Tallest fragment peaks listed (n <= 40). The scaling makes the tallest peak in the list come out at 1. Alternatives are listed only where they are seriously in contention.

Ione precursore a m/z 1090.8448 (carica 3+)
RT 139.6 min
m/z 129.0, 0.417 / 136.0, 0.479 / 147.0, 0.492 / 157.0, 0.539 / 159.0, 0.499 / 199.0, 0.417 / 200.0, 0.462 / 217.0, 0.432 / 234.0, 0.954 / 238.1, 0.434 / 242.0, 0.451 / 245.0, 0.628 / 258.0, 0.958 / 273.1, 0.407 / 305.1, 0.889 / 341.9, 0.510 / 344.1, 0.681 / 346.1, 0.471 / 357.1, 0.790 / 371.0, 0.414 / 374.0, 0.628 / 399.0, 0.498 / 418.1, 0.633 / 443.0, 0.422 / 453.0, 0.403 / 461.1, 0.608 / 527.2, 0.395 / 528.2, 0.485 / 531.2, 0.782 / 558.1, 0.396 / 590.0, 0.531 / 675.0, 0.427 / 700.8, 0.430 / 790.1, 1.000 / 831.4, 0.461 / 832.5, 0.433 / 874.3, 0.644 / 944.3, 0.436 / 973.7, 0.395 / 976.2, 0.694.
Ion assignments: no assignments
Best candidate: not identified
Measured neutral mass: 3269.513 Da

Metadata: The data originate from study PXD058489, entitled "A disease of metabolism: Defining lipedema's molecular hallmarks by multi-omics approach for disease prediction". The sample analysed here came from Homo sapiens. Sample conditions: run type: fraction series; material: subcutaneous adipose tissue; fraction: gel slice 1. Proteins were proteolysed with trypsin. What were the spectra measured on? Orbitrap Fusion Lumos. Fragments were measured at unit resolution, so match them within 0.5 m/z.